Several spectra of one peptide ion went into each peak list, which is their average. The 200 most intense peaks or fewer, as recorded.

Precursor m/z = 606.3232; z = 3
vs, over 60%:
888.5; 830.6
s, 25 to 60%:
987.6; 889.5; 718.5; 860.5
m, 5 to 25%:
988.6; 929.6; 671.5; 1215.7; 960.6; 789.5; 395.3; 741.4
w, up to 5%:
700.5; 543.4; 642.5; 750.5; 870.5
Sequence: SERPEAFAVLDLSNLR [weak]
Interpreted peaks: 642.5 a6; 700.5 y6-NH3; 789.5 a7; 830.6 y7; 860.5 a8; 870.5 b8-H2O; 888.5 b8; 889.5 b8 isotope; 929.6 y8; 987.6 b9; 988.6 b9 isotope; 1215.7 b11

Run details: Species: Zea mays. Which fragmentation method? HCD. Fragment masses are of low resolution, good to about 0.5 m/z.